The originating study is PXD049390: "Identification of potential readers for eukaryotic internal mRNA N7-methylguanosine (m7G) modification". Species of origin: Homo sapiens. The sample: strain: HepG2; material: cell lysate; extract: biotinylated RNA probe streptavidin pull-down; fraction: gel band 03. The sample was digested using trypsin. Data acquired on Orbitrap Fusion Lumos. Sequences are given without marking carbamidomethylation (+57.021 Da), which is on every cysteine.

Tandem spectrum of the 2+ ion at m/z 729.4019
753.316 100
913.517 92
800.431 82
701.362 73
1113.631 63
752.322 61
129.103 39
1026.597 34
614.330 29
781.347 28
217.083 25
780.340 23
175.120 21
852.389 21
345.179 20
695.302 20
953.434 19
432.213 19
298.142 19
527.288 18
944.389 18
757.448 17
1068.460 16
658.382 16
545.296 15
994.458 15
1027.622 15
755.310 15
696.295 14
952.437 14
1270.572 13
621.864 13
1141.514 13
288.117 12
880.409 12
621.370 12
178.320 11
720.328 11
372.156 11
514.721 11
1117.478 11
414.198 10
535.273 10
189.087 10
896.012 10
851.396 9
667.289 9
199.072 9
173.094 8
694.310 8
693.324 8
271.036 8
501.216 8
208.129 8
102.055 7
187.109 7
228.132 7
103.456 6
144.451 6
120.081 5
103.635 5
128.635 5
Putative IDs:
#1 TDKSILVSPTGPSR (confident, 99%)
Modified residues: none | Elemental formula: C62H108N18O22 | Precursor mass error: +0.5 ppm | Protein's organism: Homo sapiens | Measured neutral mass: 1456.789 Da | Residues the ladder does not order: T1-D2, P9-S13
Annotation: 913.517: y9 | 800.431: y8 | 701.362: y7 | 1113.631: y11 | 1026.597: y10 | 614.330: y6 | 217.083: b2 | 175.120: y1 | 345.179: b3 | 432.213: b4 | 527.288: b5-H2O | 757.448: b7 | 658.382: b6 | 545.296: b5 | 621.370: y12++ | 414.198: b4-H2O | 189.087: a2 | 199.072: b2-H2O | 187.109: internal-VS
Likely also present: AGNEKEEGETADTVGCCSLR/3 at m/z 728.32, with 372.156: b4 | 695.302: y5 | 752.322: y6 | 851.396: y7 | 952.437: y8